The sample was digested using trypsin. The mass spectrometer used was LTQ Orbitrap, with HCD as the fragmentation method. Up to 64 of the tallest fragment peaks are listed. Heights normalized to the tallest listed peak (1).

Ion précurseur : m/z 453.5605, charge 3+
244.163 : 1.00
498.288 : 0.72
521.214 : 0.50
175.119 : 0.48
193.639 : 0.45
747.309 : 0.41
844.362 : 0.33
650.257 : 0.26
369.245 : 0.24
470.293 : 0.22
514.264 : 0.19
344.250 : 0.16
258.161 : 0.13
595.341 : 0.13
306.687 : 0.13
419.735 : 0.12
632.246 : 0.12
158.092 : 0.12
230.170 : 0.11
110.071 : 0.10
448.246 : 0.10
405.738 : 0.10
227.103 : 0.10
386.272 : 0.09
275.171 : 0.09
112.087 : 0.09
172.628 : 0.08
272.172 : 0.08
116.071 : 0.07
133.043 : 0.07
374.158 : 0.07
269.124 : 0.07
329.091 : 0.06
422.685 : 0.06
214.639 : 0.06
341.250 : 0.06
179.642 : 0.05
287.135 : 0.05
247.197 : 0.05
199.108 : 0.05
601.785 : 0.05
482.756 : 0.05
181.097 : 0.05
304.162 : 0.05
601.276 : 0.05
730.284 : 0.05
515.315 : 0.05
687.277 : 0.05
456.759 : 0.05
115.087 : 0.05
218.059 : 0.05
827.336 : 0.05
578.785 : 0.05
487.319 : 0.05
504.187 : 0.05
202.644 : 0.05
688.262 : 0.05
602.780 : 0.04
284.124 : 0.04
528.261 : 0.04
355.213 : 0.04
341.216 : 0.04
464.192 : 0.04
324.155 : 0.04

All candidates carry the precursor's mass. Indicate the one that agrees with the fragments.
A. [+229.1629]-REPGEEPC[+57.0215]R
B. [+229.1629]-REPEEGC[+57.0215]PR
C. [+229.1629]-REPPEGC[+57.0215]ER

C = [+229.1629]-REPPEGC[+57.0215]ER.

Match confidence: 99%
Peak labels: b2-NH3 (498.29), y4 (521.21), y1 (175.12), b1++ (193.64), y6 (747.31), y7 (844.36), y5 (650.26), b2++ (258.16), b3-NH3 (595.34), b3++ (306.69), b5++ (419.74), y5-H2O (632.25), y1-NH3 (158.09), intact tag (230.17), b6++ (448.25), int EP (227.10), b1 (386.27), imm. R-NH3 (112.09), imm. C(cam) (133.04), y6++ (374.16), y7++ (422.69), y2-NH3 (287.14), int EP-CO (199.11), y2 (304.16), y6-NH3 (730.28), b2 (515.32), int GC[+57.0215] (218.06), y7-NH3 (827.34), a2 (487.32), y4-NH3 (504.19), int PEG (284.12), b7++ (528.26), b4++ (355.21), y3 (464.19), int EPP (324.16)